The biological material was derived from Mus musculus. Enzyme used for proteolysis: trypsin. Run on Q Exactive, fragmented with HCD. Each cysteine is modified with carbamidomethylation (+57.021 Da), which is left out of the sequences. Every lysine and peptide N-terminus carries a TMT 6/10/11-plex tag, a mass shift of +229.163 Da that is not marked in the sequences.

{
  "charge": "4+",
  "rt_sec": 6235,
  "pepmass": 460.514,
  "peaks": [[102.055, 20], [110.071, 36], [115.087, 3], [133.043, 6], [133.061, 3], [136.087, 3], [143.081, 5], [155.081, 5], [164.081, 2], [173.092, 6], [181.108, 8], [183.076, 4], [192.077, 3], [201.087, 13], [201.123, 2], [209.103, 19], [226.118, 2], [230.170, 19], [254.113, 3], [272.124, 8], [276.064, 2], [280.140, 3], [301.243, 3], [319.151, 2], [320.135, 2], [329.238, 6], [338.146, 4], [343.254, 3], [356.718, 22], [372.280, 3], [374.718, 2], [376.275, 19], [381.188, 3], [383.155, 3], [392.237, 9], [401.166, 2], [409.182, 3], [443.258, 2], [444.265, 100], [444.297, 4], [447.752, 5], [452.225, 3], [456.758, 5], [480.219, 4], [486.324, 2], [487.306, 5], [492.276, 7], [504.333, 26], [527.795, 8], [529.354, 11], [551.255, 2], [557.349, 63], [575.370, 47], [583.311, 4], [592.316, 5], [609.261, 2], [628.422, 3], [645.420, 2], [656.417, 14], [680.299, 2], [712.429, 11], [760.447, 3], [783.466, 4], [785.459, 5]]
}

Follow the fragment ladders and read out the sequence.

The precursor sits at m/z 460.514 with charge 4+, so the neutral mass is 1838.027 Da.

With water plus a proton (19.018) as the starting point, the y ladder from the C-terminus reads:
y1 376.275: +357.257 = K(+229.16)
y2 504.333: +128.058 = Q
y3 575.370: +71.037 = A
y4 712.429: +137.059 = H
y5 783.466: +71.037 = A
The last y ion falls 1055.57 short of MH+, which corresponds to a stretch that the mass alone does not identify

b series, read from the N-terminus, beginning at a proton (1.007):
b1 329.238: +328.231 = V with the terminal +229.16
b2 444.265: +115.027 = D
b3 557.349: +113.084 = L/I
b4 656.417: +99.068 = V
b5 785.459: +129.042 = E

From b 785.459, y 783.466 and the neutral mass: 271.12 = possibly D + R (order not shown)

What the steps support is VDLVE{271.12}AHAQK; they leave the rest open. Any L could be I.

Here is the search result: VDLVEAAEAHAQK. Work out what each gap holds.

AAE weighs 271.117, for the gap of 271.12.
Its calculated mass is 1838.030 Da, and the precursor gives 1838.027.

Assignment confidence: firm, 99%
Assigned peaks:
mz,ion
376.275,y1 +K
504.333,y2 +Q
575.370,y3 +A
712.429,y4 +H
356.718,y4^2+
783.466,y5 +A
392.237,y5^2+
456.758,y6^2+ +E
492.276,y7^2+ +A
527.795,y8^2+ +A
592.316,y9^2+ +E
329.238,b1 +V
444.265,b2 +D
557.349,b3 +L
656.417,b4 +V
785.459,b5 +E
486.324,y2-H2O
487.306,y2-NH3
447.752,y6-H2O^2+
583.311,y9-H2O^2+
301.243,a1
529.354,a3
628.422,a4
115.087,AA-CO internal
143.081,AA internal
173.092,EA-CO internal
181.108,AH-CO internal
183.076,EA-H2O internal
201.087,EA internal
209.103,AH internal
254.113,EAA-H2O internal
272.124,EAA internal
280.140,AHA internal
320.135,EAH-H2O internal
338.146,EAH internal
401.166,EAAE internal
409.182,AEAH internal
102.055,imm(E)
110.071,imm(H)
230.170,cleaved tag